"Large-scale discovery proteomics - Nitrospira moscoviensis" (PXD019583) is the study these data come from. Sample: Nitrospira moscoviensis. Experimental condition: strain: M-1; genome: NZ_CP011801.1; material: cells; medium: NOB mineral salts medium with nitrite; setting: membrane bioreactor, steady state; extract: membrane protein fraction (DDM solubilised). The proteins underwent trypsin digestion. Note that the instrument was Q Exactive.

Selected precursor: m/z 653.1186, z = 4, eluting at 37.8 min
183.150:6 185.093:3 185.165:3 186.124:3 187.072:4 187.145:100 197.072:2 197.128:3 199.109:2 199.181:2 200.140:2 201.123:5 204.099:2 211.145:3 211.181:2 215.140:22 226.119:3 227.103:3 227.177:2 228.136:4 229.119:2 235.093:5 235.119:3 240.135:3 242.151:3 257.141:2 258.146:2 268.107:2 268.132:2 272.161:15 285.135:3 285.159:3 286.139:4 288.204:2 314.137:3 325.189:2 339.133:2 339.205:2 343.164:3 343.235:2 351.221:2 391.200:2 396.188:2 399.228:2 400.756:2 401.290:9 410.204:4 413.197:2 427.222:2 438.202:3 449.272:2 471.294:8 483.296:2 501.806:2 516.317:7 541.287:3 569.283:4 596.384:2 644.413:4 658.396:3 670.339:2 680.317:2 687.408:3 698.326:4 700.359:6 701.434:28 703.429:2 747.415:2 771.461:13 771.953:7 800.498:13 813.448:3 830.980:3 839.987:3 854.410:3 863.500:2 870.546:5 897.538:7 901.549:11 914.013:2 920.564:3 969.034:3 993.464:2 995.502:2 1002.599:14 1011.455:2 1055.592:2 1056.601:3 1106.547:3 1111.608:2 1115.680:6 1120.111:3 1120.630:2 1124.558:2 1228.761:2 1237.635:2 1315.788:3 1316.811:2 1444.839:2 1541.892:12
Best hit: TLGVEGVQFHPESILTTVGKDLLR
Conf.: 90%
Elemental formula: C117H193N31O36
Theoretical neutral mass: 2608.4225 Da
Error: +8.7 ppm
Share of listed intensity explained: 71%
Cleavages seen: 18 of 23
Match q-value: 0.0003
Precursor neutral mass: 2608.445 Da
Residues the ladder does not order: T1-L2, G6-F9, L23-R24
Assigned peaks:
  187.145 a2
  701.434 y6
  215.140 b2
  272.161 b3
  1002.599 y9
  771.461 y14 2+
  800.498 y7
  1541.892 y14
  901.549 y8
  401.290 y3
  516.317 y4
  1115.680 y10
  201.123 SI internal
  286.139 GVE internal
  187.072 EG internal
  228.136 VQ internal
  644.413 y5
  197.128 b2-H2O
  969.034 y17-NH3 2+
  1315.788 y12
  285.135 FH internal
  314.137 PES internal
  235.119 HP internal
  1120.111 y20 2+
  240.135 TVG-H2O internal
  227.103 PE internal
  343.164 GVEG internal
  830.980 y15-H2O 2+
  186.124 GK internal
  285.159 GVQ internal
  839.987 y15 2+
  658.396 y12 2+
  1055.592 y19 2+
  199.181 IL-CO internal
  229.119 VE internal
  1228.761 y11
  351.221 y6 2+
  199.109 PE-CO internal
  501.806 y9 2+
  1111.608 y20-NH3 2+
  258.146 TVG internal
  400.756 y7 2+
  257.141 FH-CO internal
  268.132 GVE-H2O internal
  200.140 VQ-CO internal
  227.177 IL internal
  288.204 y2
  427.222 PESI internal
  413.197 QFH internal
  1444.839 y13
  399.228 LGVE internal